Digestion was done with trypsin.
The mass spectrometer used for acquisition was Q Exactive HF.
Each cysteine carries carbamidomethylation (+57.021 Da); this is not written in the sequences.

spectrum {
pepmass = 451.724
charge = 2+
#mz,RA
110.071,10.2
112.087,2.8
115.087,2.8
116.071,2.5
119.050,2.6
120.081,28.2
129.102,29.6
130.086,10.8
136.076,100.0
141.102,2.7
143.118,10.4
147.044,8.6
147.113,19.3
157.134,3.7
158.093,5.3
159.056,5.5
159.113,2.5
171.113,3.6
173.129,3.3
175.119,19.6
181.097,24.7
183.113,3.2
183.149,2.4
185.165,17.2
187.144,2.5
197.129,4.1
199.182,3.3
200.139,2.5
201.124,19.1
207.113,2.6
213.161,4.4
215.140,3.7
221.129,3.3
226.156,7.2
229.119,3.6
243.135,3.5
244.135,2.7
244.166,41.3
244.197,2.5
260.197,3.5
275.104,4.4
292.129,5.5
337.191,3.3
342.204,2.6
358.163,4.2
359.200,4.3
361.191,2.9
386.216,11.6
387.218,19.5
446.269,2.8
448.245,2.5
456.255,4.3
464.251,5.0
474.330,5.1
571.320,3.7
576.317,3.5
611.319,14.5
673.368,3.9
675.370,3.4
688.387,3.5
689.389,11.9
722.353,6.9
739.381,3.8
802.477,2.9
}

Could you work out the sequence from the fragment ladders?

Neutral precursor mass: 901.433 Da, from m/z 451.724 at charge 2+.

Beginning at water plus a proton (19.018), read the y ions from the C-terminus:
y1 147.113: +128.095 = K
y2 244.166: +97.053 = P
y4 464.251: +220.085 = a mass that would fit G + Y
y5 611.319: +147.068 = F
y6 739.381: +128.062 = Q
From the end of the y ladder to the whole peptide (MH+): 163.06 = Y

Together the steps give YQF[gap 220.085]PK, with each open stretch written as its mass.

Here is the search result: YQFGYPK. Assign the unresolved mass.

- GY: calculated 220.085, observed 220.085
The peptide's calculated mass is 901.433 Da.

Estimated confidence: confident
Fragment annotation:
120.081 Imm-F
129.102 y1-H2O
130.086 y1-NH3
136.076 Imm-Y
147.113 y1
226.156 y2-H2O
244.166 y2
275.104 b2-NH3
292.129 b2
464.251 y4
611.319 y5
722.353 y6-NH3
739.381 y6